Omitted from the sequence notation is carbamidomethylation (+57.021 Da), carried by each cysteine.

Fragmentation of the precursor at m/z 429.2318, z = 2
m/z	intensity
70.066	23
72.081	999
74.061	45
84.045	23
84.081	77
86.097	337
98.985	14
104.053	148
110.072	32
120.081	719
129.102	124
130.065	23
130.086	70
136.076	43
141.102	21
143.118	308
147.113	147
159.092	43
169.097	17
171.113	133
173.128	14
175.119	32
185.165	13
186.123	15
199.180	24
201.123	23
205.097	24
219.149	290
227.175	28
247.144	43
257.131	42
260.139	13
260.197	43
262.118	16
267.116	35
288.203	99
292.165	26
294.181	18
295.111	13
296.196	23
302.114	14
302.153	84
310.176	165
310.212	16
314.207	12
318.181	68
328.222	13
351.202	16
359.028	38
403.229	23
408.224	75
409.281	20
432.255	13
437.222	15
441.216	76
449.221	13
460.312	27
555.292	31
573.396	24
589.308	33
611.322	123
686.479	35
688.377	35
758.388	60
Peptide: VFGLMYK - 99%
Modified residues: none | Chemical formula: C42H64N8O9S | Intensity explained: 79% | Cleavages seen: 5 of 6 | Species: Dicentrarchus labrax | Residues the ladder does not order: G3-L4
Explained peaks:
imm V	72.081
imm K-NH3	84.081
imm L/I	86.097
imm M	104.053
imm F	120.081
y1-H2O	129.102
y1-NH3	130.086
imm Y	136.076
internal GL-CO	143.118
y1	147.113
internal GL	171.113
internal FG	205.097
a2	219.149
b2	247.144
internal MY-CO	267.116
y2-H2O	292.165
internal MY	295.111
internal GLM	302.153
y2	310.176
internal FGL	318.181
y3	441.216
internal FGLM	449.221
y5	611.322
y6	758.388

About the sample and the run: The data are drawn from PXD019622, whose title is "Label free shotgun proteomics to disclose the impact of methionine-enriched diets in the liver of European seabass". Source organism: Dicentrarchus labrax. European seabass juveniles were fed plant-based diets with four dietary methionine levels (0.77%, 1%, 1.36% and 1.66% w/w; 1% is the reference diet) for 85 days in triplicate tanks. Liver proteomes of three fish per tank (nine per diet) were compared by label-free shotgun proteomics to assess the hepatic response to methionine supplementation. Sample conditions: material: liver; time: 85 days of feeding. The protein sample was treated with trypsin for digestion. Data acquired on Q Exactive.